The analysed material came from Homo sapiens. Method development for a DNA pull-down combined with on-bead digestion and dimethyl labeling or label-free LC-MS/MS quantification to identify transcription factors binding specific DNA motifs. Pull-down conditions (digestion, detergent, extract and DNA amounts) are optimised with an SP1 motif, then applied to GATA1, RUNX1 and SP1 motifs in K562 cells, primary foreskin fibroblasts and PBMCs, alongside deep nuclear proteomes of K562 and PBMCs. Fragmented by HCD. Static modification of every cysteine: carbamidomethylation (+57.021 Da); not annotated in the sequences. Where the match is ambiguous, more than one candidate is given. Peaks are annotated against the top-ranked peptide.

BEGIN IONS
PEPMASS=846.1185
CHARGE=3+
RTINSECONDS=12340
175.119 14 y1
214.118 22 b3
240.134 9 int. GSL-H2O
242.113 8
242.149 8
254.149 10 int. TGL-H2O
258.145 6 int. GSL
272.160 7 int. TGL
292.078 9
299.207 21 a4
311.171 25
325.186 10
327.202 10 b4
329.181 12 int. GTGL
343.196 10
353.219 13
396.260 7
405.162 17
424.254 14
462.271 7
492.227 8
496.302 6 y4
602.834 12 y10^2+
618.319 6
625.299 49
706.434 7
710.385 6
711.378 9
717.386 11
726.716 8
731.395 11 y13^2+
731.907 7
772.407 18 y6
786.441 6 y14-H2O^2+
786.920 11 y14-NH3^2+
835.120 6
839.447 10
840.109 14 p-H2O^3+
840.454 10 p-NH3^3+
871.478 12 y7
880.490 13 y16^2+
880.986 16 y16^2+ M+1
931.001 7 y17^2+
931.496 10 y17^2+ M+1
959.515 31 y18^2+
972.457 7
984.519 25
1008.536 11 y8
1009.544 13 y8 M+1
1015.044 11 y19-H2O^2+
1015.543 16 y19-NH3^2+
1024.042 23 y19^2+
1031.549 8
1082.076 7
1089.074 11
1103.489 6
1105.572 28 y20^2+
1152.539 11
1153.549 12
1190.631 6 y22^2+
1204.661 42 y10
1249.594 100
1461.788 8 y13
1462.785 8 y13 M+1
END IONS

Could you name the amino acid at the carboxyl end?
Arginine, R.

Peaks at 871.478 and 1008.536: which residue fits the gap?
The difference is 137.058, which corresponds to histidine (H), residue mass 137.059.

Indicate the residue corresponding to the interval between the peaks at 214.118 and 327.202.
Gap of 113.084 observed, consistent with residue mass 113.084 for leucine or isoleucine (L/I).

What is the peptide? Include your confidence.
{"GVGLYEGTGLQGSLPVHVFEALHR": "99%"}

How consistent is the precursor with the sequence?
A theoretical m/z of 846.1151 puts the error at +4.0 ppm.

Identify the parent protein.
mRNA (2'-O-methyladenosine-N(6)-)-methyltransferase (PCIF1, Q9H4Z3), residues 480 to 503.